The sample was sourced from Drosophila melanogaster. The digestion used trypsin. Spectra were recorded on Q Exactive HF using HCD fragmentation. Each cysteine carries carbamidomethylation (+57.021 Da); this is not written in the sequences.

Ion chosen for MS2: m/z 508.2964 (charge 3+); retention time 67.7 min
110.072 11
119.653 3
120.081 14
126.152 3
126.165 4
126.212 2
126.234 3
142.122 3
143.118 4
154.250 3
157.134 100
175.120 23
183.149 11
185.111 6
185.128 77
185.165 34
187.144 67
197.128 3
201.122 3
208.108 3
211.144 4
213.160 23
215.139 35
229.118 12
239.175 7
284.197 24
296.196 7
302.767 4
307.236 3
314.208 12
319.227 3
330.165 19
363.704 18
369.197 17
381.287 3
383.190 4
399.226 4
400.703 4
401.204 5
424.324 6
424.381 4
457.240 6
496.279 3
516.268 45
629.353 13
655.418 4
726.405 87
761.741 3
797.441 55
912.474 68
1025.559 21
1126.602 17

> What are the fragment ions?
y1 at 175.120, y3 at 369.197, y4 at 516.268, y5 at 629.353, y6 at 726.405, y6++ at 363.704, y7 at 797.441, y7++ at 399.226, y8 at 912.474, y9 at 1025.559, y10 at 1126.602, b2 at 185.128, b3 at 284.197, a2 at 157.134, internal PI-CO at 183.149, internal LV-CO at 185.165, internal LT-CO at 187.144, internal LT-H2O at 197.128, internal ID-CO at 201.122, internal PI at 211.144, internal LV at 213.160, internal LT at 215.139, internal ID at 229.118, internal VLT-H2O at 296.196, internal VLT at 314.208, internal TID at 330.165, internal TIDA at 401.204, imm(H) at 110.072, imm(F) at 120.081

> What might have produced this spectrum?
ALVLTIDAPIFGHR
Probability correct: 0.99

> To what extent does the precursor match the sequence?
Calculation gives m/z 508.2962, hence an error of +0.4 ppm.

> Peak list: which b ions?
b2 and b3.

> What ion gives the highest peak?
The annotation at m/z 157.134 is a2, which stands for the first 2 residues (AL), charge 1+, minus CO.

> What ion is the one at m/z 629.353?
Peak at m/z 629.353, assigned y5: the last 5 residues (IFGHR), charge 1+.